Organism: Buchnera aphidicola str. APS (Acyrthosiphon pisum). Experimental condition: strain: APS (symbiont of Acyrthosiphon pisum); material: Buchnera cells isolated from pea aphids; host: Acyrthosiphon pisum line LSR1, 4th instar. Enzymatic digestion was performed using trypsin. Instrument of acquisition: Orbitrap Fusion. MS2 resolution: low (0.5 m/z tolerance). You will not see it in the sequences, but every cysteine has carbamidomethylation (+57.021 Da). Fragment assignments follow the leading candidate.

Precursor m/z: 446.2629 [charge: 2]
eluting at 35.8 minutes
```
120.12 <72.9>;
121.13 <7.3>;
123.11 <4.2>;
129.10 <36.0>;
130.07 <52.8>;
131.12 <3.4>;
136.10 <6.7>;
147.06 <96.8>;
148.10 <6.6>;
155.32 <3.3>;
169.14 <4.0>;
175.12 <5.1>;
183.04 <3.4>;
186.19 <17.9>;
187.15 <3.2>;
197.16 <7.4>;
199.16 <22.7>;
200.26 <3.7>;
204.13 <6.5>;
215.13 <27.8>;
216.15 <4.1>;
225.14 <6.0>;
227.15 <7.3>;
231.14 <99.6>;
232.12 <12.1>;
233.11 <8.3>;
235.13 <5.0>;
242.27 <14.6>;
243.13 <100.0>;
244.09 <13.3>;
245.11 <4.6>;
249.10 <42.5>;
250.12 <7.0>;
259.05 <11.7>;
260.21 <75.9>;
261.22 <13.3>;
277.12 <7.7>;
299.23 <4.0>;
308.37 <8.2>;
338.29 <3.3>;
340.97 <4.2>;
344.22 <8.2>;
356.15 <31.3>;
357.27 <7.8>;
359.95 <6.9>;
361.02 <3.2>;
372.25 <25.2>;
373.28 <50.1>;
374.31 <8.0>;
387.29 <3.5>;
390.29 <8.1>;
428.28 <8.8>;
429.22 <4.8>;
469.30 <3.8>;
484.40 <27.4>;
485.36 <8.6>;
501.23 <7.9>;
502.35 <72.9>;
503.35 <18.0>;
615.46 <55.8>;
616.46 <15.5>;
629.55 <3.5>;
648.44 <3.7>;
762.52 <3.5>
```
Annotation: 147.06 = y1, 260.21 = y2, 373.28 = y3, 502.35 = y4, 615.46 = y5, 308.37 = y5^2+, 762.52 = y6, 277.12 = b2, 390.29 = b3, 129.10 = y1-H2O, 130.07 = y1-NH3, 242.27 = y2-H2O, 484.40 = y4-H2O, 259.05 = b2-H2O, 372.25 = b3-H2O, 501.23 = b4-H2O, 249.10 = a2, 120.12 = F immonium, 374.31 = y3 isotope, 485.36 = y4-H2O isotope, 503.35 = y4 isotope, 616.46 = y5 isotope
Putative peptide: EFLEIIK
Match probability: 99%
Mods: none
Formula: C43H70N8O12
Theoretical neutral mass: 890.5113 Da
Precursor error: -0.1 ppm
Bonds covered: 6 of 6
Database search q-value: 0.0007
Source protein: Triosephosphate isomerase (tpiA, P57393)
Location: 242-248
Precursor neutral mass: 890.511 Da